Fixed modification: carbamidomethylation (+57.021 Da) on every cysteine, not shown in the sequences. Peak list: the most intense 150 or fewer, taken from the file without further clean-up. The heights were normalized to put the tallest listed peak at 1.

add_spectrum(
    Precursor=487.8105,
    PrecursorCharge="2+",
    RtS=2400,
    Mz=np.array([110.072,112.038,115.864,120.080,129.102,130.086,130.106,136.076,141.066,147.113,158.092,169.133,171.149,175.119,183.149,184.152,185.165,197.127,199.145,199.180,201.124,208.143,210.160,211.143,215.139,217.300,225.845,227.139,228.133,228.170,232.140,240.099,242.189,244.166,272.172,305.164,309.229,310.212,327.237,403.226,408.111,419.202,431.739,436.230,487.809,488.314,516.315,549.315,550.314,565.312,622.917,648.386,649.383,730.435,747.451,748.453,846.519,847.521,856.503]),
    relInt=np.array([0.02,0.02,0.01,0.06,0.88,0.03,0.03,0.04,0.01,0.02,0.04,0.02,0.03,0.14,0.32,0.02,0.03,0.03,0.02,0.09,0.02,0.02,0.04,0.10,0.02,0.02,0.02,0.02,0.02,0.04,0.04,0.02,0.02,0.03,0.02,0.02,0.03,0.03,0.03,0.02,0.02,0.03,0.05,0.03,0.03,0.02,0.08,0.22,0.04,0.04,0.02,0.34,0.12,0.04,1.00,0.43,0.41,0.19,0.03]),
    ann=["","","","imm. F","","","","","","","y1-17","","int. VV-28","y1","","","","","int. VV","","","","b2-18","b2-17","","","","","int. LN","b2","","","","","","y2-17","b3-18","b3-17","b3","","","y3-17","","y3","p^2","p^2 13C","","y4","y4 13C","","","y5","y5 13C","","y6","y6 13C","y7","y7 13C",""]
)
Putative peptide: KVVVLNFR (firm, 99%)
PTMs: none
Theoretical neutral mass: 973.6073 Da
Matched intensity: 62%
Measured neutral mass: 973.606 Da
Residues whose order the peaks leave open: N6-F7

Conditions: Biological source: Homo sapiens. Fragmentation was carried out by HCD.